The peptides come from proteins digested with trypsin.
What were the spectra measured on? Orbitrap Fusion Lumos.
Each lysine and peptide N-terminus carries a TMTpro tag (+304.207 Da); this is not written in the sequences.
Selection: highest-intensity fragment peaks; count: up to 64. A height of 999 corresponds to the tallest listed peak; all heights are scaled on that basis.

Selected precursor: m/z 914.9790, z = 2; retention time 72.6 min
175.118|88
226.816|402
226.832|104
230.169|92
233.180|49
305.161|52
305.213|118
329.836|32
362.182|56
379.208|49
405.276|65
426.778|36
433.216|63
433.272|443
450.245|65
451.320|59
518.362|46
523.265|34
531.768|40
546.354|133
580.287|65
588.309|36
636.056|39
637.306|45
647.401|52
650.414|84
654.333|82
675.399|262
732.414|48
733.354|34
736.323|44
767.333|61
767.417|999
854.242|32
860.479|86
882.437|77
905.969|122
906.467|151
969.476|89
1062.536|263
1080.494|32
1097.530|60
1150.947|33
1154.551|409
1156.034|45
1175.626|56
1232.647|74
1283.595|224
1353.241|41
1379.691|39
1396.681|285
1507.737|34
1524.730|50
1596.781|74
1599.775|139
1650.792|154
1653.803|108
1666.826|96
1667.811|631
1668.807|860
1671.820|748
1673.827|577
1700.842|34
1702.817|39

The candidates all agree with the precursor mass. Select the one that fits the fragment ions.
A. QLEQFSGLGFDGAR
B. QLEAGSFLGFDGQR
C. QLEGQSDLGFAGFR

C.

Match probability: 0.99
Explained peaks: 175.118 y1 +R; 379.208 y3 +GF; 450.245 y4 +A; 654.333 y6 +GF; 767.417 y7 +L; 882.437 y8 +D; 969.476 y9 +S; 1097.530 y10 +Q; 1154.551 y11 +G; 1283.595 y12 +E; 1396.681 y13 +L; 433.272 b1 +Q; 546.354 b2 +L; 675.399 b3 +E; 732.414 b4 +G; 860.479 b5 +Q; 1062.536 b7 +SD; 1175.626 b8 +L; 1232.647 b9 +G; 1379.691 b10 +F; 305.161 y2-NH3; 362.182 y3-NH3; 433.216 y4-NH3; 580.287 y5-NH3; 637.306 y6-NH3; 1080.494 y10-NH3; 405.276 a1; 518.362 a2; 647.401 a3; 905.969 parent-H2O++; 906.467 parent-NH3++; 305.213 tag ion